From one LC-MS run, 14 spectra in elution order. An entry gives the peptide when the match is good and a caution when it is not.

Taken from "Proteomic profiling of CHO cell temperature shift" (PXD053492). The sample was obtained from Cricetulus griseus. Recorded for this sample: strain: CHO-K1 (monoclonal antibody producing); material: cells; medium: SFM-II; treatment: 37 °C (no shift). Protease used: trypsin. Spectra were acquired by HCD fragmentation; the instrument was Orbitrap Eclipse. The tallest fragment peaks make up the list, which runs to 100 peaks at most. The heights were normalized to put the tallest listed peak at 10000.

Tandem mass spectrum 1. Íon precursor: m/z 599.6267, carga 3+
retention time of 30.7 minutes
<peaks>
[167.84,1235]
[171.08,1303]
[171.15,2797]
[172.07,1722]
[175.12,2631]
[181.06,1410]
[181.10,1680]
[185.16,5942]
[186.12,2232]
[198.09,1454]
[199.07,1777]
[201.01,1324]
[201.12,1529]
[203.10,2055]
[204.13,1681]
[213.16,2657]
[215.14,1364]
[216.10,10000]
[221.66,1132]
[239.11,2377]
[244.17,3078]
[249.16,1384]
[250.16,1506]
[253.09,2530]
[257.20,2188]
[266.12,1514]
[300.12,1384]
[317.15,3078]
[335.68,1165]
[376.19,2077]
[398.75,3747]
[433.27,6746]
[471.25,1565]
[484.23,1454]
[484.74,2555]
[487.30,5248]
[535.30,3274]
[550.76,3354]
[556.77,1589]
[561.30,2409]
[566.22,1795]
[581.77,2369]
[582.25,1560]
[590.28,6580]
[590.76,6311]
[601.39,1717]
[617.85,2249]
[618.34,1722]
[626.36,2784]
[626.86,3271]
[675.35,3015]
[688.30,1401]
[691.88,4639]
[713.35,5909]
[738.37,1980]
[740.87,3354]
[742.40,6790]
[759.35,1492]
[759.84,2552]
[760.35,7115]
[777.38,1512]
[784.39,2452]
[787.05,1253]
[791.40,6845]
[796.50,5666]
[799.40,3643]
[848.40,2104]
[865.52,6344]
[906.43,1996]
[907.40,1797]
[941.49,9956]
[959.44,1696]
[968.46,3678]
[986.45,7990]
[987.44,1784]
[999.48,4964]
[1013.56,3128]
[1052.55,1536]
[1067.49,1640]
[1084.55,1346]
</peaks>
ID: TNTMNGSKS(+79.97)PVISRPK
Match confidence: 95%
Modifications: phosphorylation on S9
Chemical formula: C71H126N23O27PS
Mass error: -3.8 ppm
Explained intensity: 34%
Bonds covered: 7 of 15
Observed mass: 1795.858 Da
Peak annotations:
216.10	b(2)+
791.40	y(14)++
742.40	y(14)-H3PO4++
433.27	y(8)-H3PO4++
865.52	y(8)-H3PO4+
796.50	y(7)+
487.30	y(4)+
691.88	y(13)-H3PO4++
398.75	y(7)++
740.87	y(13)++
626.86	y(12)-H3PO4++ iso1
244.17	y(2)+
317.15	b(3)+
675.35	y(12)++
626.36	y(12)-H3PO4++
199.07	b(2)-NH3+
618.34	y(11)++
777.38	b(14)++
198.09	b(2)-H2O+
300.12	b(3)-NH3+

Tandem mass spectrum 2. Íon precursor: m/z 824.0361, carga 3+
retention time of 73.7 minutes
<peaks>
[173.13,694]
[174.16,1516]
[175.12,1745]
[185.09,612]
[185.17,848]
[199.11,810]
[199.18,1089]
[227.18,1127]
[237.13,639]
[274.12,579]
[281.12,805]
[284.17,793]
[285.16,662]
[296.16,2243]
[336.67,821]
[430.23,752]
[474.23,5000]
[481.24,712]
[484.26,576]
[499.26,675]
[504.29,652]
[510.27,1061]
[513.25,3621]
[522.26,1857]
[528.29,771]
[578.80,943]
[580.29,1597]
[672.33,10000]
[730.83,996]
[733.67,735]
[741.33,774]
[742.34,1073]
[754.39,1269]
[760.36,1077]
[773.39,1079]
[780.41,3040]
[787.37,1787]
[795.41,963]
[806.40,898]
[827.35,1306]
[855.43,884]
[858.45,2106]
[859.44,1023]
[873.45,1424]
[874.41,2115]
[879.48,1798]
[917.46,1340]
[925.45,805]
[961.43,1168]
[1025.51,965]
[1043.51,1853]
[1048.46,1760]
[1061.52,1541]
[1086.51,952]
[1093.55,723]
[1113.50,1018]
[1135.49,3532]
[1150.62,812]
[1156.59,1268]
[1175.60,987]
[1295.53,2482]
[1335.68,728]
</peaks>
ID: SPGASVSSSLTSLC(+57.02)SSSSDPTPSDR isolated at M+1
Match confidence: 99%
Modifications: carbamidomethylation on C14
Chemical formula: C97H161N29O44S
Explained intensity: 47%
Bonds covered: 12 of 24
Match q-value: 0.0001
Observed mass: 2469.086 Da (M+1 peak)
Peak annotations:
672.33	y(6)+
474.23	y(4)+
1135.49	y(11)+
1295.53	y(12)+
296.16	int. PTP
1043.51	b(12)-H2O+
787.37	y(7)+
1048.46	y(10)+
175.12	y(1)+
1061.52	b(12)+
873.45	b(10)+
1156.59	b(13)-H2O+
961.43	y(9)+
742.34	b(9)-H2O+
855.43	b(10)-H2O+
336.67	y(6)++
199.11	int. PT
481.24	b(6)-H2O+
499.26	b(6)+
185.09	b(2)+
274.12	int. LC(+57.02)

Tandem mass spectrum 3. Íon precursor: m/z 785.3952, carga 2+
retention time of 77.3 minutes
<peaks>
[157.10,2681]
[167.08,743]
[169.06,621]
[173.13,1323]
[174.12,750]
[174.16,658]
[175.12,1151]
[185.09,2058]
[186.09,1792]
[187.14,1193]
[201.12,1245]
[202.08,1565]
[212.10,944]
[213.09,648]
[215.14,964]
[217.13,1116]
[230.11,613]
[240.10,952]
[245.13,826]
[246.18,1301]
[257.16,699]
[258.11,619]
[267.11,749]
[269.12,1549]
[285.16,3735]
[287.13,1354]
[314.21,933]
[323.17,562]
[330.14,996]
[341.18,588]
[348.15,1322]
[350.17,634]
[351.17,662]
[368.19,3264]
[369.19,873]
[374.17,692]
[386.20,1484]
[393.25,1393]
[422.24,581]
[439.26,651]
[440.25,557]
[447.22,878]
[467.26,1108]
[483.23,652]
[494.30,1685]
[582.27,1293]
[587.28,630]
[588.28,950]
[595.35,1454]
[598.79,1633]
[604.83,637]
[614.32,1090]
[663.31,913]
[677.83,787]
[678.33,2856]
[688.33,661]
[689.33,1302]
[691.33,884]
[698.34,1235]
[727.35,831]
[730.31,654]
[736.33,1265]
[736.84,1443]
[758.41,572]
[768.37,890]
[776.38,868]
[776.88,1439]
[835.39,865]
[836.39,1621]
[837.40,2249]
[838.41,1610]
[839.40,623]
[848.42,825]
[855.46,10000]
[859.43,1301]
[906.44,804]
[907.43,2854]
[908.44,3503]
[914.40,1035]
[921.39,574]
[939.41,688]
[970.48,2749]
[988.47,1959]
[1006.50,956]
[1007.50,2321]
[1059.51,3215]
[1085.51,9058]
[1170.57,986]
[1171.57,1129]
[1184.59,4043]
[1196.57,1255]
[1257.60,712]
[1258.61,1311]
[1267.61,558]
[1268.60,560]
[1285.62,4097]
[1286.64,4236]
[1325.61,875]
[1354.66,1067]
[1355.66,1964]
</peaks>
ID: VGQTVDDPYTTFVK
Match confidence: 99%
Modifications: none
Chemical formula: C71H108N16O24
Mass error: +2.3 ppm
Explained intensity: 39%
Bonds covered: 11 of 13
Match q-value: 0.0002
Observed mass: 1568.776 Da
Peak annotations:
855.46	y(7)+
1085.51	y(9)+
1285.62	y(11)+
1184.59	y(10)+
285.16	b(3)+
368.19	b(4)-H2O+
970.48	y(8)+
157.10	b(2)+
494.30	y(4)+
269.12	int. GQT-H2O
386.20	b(4)+
595.35	y(5)+
776.88	p-NH3++
393.25	y(3)+
287.13	int. GQT
246.18	y(2)+
698.34	y(12)-H2O++
467.26	b(5)-H2O+
776.38	p-H2O++
727.35	y(13)-NH3++
257.16	a(3)+
758.41	y(6)+
1268.60	y(11)-NH3+
1267.61	y(11)-H2O+

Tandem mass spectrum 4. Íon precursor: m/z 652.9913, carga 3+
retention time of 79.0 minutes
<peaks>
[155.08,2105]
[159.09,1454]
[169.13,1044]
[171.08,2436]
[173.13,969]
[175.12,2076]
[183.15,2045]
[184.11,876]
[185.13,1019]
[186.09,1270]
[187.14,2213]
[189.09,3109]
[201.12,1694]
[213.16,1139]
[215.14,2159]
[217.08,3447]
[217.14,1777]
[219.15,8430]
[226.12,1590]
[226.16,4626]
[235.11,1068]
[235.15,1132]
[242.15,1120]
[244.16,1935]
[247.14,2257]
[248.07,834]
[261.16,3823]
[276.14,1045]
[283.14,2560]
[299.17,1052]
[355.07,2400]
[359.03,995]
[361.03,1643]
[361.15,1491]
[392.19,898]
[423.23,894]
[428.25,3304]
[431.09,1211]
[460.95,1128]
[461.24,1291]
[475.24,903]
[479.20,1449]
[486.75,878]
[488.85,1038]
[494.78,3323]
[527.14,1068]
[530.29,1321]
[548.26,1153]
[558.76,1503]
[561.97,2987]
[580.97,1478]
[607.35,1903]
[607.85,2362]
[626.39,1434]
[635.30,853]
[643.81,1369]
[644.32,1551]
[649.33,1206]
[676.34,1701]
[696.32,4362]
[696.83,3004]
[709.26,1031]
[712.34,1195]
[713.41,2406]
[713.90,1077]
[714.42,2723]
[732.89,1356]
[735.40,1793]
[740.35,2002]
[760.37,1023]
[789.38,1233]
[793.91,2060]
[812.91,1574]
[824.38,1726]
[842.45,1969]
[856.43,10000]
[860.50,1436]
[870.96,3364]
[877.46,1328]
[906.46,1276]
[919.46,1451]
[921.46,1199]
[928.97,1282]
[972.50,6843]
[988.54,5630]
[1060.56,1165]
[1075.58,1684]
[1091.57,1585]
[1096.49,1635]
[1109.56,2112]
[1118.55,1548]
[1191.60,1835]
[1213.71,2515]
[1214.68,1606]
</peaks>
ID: TDGPC(+57.02)NVPKPGVFDLVNK
Match confidence: 80%
Observed mass: 1955.952 Da
Peak annotations:
988.54	y(9)+
261.16	y(2)+
217.08	b(2)+
870.96	y(16)++
494.78	y(9)++
189.09	a(2)+
561.97	y(15)+++
1213.71	y(11)+
607.85	y(11)++ iso1
793.91	y(14)++
842.45	y(15)++
607.35	y(11)++
735.40	y(6)+
580.97	y(16)+++
919.46	y(17)-H2O++
713.90	y(13)++

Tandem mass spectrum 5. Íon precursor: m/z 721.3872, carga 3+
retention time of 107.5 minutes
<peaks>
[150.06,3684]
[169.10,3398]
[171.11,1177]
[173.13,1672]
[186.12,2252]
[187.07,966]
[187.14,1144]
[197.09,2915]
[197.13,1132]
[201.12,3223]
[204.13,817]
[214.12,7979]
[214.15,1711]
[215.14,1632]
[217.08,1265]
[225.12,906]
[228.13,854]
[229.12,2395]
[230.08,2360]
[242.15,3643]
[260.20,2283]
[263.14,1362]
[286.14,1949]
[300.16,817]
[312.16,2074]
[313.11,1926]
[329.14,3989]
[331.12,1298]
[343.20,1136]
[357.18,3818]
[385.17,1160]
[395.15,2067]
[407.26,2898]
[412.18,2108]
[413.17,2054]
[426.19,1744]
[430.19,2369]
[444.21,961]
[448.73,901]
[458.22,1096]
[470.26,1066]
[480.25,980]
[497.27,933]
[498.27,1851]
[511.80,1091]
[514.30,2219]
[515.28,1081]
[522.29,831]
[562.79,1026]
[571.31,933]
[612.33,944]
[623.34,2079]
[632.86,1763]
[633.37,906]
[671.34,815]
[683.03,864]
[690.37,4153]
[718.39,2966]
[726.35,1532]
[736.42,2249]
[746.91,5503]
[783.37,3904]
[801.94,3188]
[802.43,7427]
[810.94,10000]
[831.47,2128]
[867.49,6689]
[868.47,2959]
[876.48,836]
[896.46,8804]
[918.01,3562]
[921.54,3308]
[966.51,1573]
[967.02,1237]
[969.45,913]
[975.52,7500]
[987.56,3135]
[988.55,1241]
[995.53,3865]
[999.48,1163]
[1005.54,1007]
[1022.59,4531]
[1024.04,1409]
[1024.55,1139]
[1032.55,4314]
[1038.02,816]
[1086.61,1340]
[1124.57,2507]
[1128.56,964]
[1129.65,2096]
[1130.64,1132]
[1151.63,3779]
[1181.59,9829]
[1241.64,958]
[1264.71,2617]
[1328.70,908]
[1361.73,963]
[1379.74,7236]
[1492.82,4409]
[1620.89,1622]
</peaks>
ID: NDVGGSPRVLEKQWTSFLK isolated at M+1
Match confidence: 45%
Observed mass: 2161.140 Da (M+1 peak)
Peak annotations:
329.14	b(3)+
783.37	b(8)+
995.53	b(10)+
407.26	y(3)+
1124.57	b(11)+
230.08	b(2)+
260.20	y(2)+
498.27	b(10)++
562.79	b(11)++
1361.73	y(11)-NH3+
204.13	y(3)++

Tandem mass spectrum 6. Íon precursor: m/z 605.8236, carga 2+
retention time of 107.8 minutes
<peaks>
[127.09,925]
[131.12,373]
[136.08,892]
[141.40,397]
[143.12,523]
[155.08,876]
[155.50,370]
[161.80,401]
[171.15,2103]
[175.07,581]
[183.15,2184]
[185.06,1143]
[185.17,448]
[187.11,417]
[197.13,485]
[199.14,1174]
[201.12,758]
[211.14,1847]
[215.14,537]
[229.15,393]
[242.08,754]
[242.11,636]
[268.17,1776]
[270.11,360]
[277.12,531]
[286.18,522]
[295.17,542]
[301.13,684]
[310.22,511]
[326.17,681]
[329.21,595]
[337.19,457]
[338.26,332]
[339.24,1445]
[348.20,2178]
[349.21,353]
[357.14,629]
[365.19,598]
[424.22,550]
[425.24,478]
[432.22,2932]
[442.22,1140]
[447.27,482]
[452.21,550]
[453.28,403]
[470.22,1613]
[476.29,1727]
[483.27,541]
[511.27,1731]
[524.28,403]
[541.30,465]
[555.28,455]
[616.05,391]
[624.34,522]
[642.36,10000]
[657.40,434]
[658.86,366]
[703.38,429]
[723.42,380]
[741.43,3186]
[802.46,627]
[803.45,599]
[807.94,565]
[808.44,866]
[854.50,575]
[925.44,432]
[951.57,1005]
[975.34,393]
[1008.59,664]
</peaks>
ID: DSGPLVPLHYL
Match confidence: 99%
Modifications: none
Chemical formula: C57H87N13O16
Mass error: -5.6 ppm
Explained intensity: 62%
Bonds covered: 7 of 10
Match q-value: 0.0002
Observed mass: 1209.633 Da
Peak annotations:
642.36	y(5)+
741.43	y(6)+
432.22	y(3)+
183.15	int. PL-CO
348.20	int. PLH
211.14	int. PL
268.17	int. GPL
511.27	int. PLHY
476.29	y(8)++
470.22	b(5)+
185.06	b(2)-H2O+
951.57	y(8)+
127.09	int. GP-CO
136.08	imm(Y)
155.08	int. GP
242.08	b(3)-H2O+
301.13	int. HY
1008.59	y(9)+
242.11	int. SGP
357.14	b(4)+
175.07	a(2)+
452.21	b(5)-H2O+
295.17	y(2)+
310.22	int. PLV
197.13	int. VP
447.27	int. VPLH

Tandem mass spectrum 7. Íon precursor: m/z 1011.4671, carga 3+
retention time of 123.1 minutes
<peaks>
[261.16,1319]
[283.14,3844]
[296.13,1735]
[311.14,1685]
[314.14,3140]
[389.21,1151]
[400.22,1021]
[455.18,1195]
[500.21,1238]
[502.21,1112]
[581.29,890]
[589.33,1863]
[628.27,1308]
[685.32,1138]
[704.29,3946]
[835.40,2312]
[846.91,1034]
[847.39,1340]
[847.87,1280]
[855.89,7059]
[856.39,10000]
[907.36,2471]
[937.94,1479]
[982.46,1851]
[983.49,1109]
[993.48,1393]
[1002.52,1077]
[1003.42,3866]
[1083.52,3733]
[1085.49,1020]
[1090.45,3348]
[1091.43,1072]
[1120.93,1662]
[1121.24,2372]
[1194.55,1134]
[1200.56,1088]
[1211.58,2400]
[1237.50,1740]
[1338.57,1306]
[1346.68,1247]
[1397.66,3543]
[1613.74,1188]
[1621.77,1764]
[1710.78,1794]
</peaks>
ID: QQLVELVAEQADLEQTFSPSDPDCVDR
Match confidence: 60%
Observed mass: 3031.379 Da
Peak annotations:
704.29	y(6)+
1003.42	y(9)+
1090.45	y(10)+
1237.50	y(11)+
1338.57	y(12)+
389.21	y(3)+
502.21	y(9)++
581.29	b(5)-NH3+

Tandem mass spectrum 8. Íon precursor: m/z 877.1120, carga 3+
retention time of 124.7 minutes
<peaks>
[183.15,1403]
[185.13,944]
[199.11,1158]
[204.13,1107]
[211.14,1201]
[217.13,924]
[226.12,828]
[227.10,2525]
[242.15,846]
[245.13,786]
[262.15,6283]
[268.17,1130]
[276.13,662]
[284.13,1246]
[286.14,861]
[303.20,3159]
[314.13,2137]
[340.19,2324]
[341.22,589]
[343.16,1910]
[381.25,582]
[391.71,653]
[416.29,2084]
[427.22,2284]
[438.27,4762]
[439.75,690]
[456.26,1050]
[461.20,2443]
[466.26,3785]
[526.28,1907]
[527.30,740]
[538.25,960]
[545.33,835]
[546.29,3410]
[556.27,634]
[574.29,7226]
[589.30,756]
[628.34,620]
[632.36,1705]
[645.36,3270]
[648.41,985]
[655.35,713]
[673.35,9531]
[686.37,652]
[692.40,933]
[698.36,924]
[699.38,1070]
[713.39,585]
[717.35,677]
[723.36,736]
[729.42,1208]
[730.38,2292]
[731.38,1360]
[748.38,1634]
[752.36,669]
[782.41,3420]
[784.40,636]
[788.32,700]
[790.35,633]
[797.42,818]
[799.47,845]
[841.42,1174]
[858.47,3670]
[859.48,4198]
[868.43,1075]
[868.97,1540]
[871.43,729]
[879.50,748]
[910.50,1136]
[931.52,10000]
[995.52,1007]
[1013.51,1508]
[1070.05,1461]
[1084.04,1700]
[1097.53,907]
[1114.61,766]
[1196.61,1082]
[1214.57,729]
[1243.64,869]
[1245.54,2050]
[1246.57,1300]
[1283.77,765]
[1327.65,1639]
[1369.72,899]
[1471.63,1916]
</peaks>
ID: DLNFLEDSPSLKDIMLVNQPSPR isolated at M+1
Match confidence: 80%
Observed mass: 2628.314 Da (M+1 peak)
Peak annotations:
343.16	b(3)+
1013.51	y(18)++
1070.05	y(19)++
910.50	y(8)+
699.38	y(12)++
456.26	y(4)+
698.36	y(6)+
797.42	y(7)+
1214.57	b(11)-NH3+

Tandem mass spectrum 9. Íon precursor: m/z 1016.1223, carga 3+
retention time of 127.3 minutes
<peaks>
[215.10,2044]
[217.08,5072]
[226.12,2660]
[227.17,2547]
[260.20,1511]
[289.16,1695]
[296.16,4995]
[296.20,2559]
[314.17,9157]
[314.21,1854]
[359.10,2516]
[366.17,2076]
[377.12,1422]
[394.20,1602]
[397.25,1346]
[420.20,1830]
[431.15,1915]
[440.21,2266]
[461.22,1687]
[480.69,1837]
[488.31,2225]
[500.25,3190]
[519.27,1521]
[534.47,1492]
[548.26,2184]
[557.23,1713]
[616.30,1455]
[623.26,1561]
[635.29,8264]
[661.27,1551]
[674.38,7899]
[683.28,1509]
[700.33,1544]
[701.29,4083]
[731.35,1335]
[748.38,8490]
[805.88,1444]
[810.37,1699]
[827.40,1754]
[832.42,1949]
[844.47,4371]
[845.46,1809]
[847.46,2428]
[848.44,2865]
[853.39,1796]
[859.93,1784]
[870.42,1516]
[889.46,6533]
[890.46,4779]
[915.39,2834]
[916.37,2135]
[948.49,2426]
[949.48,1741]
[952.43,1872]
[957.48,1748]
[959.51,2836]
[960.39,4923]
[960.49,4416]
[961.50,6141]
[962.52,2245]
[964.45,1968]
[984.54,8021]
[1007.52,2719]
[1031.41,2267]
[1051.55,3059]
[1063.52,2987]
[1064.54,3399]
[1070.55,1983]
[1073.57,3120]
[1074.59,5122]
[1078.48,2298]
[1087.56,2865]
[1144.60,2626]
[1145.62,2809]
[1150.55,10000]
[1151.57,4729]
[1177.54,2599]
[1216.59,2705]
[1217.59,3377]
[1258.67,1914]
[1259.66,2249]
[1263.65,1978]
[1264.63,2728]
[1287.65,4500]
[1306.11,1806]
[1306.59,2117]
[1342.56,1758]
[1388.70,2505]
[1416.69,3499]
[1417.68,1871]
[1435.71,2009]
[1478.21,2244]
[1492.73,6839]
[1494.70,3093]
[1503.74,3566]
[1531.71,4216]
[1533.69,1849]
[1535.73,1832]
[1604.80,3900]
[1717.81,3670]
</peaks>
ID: ESC(+57.02)PAGVDVYFDNVGGDISDTVISQMNR isolated at M+1
Match confidence: 95%
Modifications: carbamidomethylation on C3
Chemical formula: C127H197N35O48S2
Explained intensity: 30%
Bonds covered: 16 of 27
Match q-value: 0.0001
Observed mass: 3045.345 Da (M+1 peak)
Peak annotations:
1150.55	y(10)+
314.17	int. VDV
748.38	y(6)+
635.29	y(5)+
1492.73	y(14)+
217.08	b(2)+
701.29	b(7)+
1063.52	y(9)+
915.39	b(9)+
226.12	int. PAG
296.20	int. TVI-H2O
359.10	b(3)-H2O+
847.46	y(7)+
948.49	y(8)+
440.21	int. PAGVD
548.26	y(4)+
1435.71	y(13)+
1263.65	y(11)+
1417.68	y(13)-H2O+
314.21	int. TVI
420.20	y(3)+
289.16	y(2)+
683.28	b(7)-H2O+
377.12	b(3)+
731.35	y(6)-NH3+

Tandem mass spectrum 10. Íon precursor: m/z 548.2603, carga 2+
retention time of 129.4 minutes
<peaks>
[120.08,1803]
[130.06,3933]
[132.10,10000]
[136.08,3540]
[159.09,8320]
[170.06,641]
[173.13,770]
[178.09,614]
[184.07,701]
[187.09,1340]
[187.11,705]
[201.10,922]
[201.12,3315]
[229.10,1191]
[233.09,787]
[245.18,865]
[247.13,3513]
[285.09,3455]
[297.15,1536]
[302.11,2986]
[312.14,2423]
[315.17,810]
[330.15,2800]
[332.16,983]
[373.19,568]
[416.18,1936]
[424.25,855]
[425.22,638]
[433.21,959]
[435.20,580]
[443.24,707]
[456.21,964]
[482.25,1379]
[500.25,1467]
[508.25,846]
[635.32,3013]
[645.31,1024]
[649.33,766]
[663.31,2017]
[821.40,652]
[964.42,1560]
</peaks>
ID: PMTLGYWDI
Match confidence: 99%
Modifications: none
Chemical formula: C52H74N10O14S
Mass error: -4.2 ppm
Explained intensity: 62%
Bonds covered: 7 of 8
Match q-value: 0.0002
Observed mass: 1094.506 Da
Peak annotations:
132.10	y(1)+
159.09	imm(W)
136.08	imm(Y)
247.13	y(2)+
635.32	a(6)+
302.11	int. WD
330.15	b(3)+
312.14	b(3)-H2O+
663.31	b(6)+
964.42	b(8)+
500.25	b(5)+
482.25	b(5)-H2O+
229.10	b(2)+
645.31	b(6)-H2O+
433.21	y(3)+
201.10	a(2)+
443.24	b(4)+
425.22	b(4)-H2O+

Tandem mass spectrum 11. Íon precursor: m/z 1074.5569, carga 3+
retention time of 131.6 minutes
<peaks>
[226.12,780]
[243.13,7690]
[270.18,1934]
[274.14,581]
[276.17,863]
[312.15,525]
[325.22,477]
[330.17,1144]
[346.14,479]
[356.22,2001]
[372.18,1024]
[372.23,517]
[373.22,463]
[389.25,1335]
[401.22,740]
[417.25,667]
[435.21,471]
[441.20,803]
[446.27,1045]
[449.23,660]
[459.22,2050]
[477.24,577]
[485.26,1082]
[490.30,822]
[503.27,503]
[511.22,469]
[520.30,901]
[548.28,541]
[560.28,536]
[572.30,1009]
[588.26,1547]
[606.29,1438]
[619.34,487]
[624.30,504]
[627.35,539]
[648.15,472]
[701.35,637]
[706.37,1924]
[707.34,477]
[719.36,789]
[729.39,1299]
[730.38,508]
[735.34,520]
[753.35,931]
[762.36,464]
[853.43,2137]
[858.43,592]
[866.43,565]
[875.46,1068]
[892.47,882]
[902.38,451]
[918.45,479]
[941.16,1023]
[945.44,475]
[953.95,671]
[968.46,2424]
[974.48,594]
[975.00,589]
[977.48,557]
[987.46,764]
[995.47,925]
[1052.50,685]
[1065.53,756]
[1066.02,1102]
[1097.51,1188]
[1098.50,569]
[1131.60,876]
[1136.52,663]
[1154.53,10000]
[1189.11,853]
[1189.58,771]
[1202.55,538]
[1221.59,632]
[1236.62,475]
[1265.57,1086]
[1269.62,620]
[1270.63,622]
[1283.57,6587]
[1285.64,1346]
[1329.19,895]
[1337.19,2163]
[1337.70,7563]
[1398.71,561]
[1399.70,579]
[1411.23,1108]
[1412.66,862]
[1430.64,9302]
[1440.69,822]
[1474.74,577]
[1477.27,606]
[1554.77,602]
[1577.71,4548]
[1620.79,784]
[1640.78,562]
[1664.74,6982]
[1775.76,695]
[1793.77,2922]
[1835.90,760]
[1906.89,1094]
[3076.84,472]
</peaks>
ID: LGVMFPSLDTLVLANN(+0.98)HLNAIEEPADSLAR
Match confidence: 45%
Other candidates: LGVMFPSLDTLVLAN(+0.98)NHLNAIEEPADSLAR 40%
The doubt is over which residue is modified.
Observed mass: 3220.649 Da
Peak annotations, taking the likeliest candidate:
1337.70	y(25)++
270.18	b(3)+
1285.64	y(12)+
729.39	y(7)+
1411.23	y(26)++
446.27	y(4)+
520.30	a(5)+
1329.19	y(25)-NH3++
1131.60	y(21)++
1189.11	y(22)++
987.46	y(9)+
1835.90	y(17)+
401.22	b(4)+
1554.77	y(29)++
858.43	y(8)+
975.00	y(18)++
1398.71	y(13)+
548.28	b(5)+
918.45	y(17)++
1236.62	y(23)-H2O++
373.22	a(4)+

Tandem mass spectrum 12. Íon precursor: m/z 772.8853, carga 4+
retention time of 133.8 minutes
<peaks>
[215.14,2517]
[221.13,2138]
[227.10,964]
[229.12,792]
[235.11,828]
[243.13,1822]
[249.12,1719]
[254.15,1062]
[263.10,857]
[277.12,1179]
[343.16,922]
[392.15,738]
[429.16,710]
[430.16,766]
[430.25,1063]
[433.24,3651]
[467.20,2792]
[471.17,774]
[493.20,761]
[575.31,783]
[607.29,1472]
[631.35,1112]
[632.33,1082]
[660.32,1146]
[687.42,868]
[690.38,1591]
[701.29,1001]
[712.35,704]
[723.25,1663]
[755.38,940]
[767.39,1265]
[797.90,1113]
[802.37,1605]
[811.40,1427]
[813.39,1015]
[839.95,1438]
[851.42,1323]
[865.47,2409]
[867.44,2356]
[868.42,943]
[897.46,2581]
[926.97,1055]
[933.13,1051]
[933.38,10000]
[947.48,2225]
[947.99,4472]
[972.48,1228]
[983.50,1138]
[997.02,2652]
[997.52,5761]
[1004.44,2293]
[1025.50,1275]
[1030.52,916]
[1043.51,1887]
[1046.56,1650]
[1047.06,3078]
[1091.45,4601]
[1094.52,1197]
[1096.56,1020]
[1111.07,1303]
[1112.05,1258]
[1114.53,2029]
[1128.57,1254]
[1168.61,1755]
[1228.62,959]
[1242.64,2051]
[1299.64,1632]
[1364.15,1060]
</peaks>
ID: no confident match
Observed mass: 3087.512 Da

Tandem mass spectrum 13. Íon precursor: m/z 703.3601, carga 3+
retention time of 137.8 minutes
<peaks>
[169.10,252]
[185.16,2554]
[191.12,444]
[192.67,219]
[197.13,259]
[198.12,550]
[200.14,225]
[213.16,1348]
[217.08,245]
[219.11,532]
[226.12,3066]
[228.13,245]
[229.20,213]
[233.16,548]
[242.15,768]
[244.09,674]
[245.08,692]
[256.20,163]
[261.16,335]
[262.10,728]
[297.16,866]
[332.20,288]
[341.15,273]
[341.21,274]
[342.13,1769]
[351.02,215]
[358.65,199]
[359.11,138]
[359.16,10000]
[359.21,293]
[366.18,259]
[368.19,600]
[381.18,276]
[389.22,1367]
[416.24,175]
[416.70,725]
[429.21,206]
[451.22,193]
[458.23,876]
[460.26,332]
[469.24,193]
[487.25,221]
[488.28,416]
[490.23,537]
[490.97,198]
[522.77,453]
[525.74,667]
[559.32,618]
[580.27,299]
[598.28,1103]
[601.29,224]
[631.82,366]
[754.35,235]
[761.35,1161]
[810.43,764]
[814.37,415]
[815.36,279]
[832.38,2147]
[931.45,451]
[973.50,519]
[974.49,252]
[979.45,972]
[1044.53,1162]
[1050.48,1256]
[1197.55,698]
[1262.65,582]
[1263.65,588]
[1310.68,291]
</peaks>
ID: VLPAQATEYAFAFIQVPQD
Match confidence: 90%
Modifications: none
Chemical formula: C99H146N22O29
Mass error: -2.0 ppm
Explained intensity: 70%
Bonds covered: 8 of 18
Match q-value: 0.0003
Observed mass: 2107.058 Da
Peak annotations:
359.16	y(3)+
226.12	int. PQ
185.16	a(2)+
342.13	y(3)-NH3+
389.22	int. FIQ
213.16	b(2)+
1044.53	b(10)+
598.28	int. PAQATE
458.23	y(4)+
297.16	int. PAQ
242.15	int. IQ
810.43	b(8)+
262.10	y(2)+
245.08	y(2)-NH3+
244.09	y(2)-H2O+
368.19	int. PAQA
1263.65	b(12)+ iso1
1262.65	b(12)+
198.12	int. PQ-CO
233.16	int. FI-CO
219.11	int. AF
973.50	b(9)+
191.12	int. AF-CO
488.28	int. FIQV
261.16	int. FI
460.26	int. AFIQ
332.20	int. AFI
341.15	y(3)-H2O+
197.13	int. VP
366.18	int. FAF
169.10	int. PA
228.13	int. QV
200.14	int. QV-CO
469.24	int. PAQAT

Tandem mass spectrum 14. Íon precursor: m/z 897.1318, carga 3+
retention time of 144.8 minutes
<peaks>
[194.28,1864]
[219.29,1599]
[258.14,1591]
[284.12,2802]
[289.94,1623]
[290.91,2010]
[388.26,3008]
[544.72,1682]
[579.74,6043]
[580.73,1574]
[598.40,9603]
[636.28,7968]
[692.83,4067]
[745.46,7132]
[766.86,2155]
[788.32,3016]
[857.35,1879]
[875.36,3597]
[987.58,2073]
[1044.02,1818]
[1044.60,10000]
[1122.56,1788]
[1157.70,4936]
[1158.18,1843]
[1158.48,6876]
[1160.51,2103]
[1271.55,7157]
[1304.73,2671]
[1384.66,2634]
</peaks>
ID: TPNC(+57.02)SDLSPDALLFLGELFPILQK isolated at M+1
Match confidence: 85%
Modifications: carbamidomethylation on C4
Chemical formula: C123H194N28O37S
Explained intensity: 62%
Bonds covered: 11 of 23
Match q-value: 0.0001
Observed mass: 2688.374 Da (M+1 peak)
Peak annotations:
1044.60	y(9)+
598.40	y(5)+
1271.55	b(12)+
745.46	y(6)+
1158.48	b(11)+
1157.70	y(10)+
875.36	b(8)+
788.32	b(7)+
388.26	y(3)+
284.12	int. PDA
1384.66	b(13)+
987.58	y(8)+
857.35	b(8)-H2O+
258.14	y(2)-NH3+